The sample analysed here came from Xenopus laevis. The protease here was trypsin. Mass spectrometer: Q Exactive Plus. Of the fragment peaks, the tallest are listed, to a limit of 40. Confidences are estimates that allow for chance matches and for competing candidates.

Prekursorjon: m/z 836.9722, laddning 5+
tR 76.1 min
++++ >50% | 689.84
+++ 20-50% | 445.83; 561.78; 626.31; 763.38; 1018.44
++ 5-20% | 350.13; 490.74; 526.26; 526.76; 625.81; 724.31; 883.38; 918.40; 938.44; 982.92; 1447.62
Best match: HDRLEESLAAQQFYADAAEAEAWMGEQELHMMSEEK (0.90)
Calculated mass: 4179.8248 Da | Precursor mass error: -0.1 ppm | Matched intensity: 81% | Cleavages seen: 10 of 35 | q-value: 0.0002
Assignments: 689.84 b12 2+, 763.38 b13 2+, 561.78 b10 2+, 1018.44 y17 2+, 626.31 b11 2+ 13C, 625.81 b11 2+, 724.31 y12 2+, 1447.62 y12, 490.74 b8 2+, 918.40 y15 2+, 526.76 b9 2+ 13C, 982.92 y16 2+, 526.26 b9 2+